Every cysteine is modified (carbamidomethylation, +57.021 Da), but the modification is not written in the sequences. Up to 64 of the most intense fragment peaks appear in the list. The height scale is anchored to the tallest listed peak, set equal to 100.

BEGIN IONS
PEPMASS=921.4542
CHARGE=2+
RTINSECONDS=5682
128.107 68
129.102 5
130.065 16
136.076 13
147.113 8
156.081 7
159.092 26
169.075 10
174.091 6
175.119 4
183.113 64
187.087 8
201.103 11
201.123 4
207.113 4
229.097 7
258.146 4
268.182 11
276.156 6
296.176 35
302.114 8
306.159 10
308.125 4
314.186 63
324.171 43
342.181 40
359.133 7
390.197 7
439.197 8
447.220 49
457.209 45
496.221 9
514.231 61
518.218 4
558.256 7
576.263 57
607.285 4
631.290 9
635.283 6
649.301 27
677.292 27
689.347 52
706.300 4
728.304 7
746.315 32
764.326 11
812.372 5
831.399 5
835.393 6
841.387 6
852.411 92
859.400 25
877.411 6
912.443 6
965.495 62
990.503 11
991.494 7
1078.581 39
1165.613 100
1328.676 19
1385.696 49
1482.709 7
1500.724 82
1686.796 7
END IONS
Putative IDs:
* (+42.01)-LWDGYSLLYIEGNEK: likely
Precursor neutral mass: 1840.894 Da
Peak labels: {"128.107": "a1", "129.102": "y1-H2O", "136.076": "Y immonium", "147.113": "y1", "159.092": "W immonium", "183.113": "internal SL-H2O", "201.123": "internal SL", "258.146": "y2-H2O", "276.156": "y2", "302.114": "internal WD", "308.125": "internal GYS", "314.186": "a2", "324.171": "b2-H2O", "342.181": "b2", "359.133": "internal WDG", "390.197": "y3", "439.197": "b3-H2O", "447.220": "y4", "457.209": "b3", "496.221": "b4-H2O", "514.231": "b4", "558.256": "y5-H2O", "576.263": "y5", "649.301": "a5", "677.292": "b5", "689.347": "y6", "746.315": "b6-H2O", "764.326": "b6", "852.411": "y7", "859.400": "b7-H2O", "877.411": "b7", "912.443": "p-H2O 2+", "965.495": "y8", "990.503": "b8", "1078.581": "y9", "1165.613": "y10", "1328.676": "y11", "1385.696": "y12", "1482.709": "y13-H2O", "1500.724": "y13", "1686.796": "y14"}

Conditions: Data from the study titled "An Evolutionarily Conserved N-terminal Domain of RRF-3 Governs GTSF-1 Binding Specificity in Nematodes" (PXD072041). Organisms in this study: Caenorhabditis briggsae and Pristionchus pacificus. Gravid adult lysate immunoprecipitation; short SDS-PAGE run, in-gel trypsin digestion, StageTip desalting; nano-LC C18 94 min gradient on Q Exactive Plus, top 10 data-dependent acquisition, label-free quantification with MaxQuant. Peptides were produced with trypsin as the protease. Spectra were recorded on Q Exactive Plus using HCD fragmentation.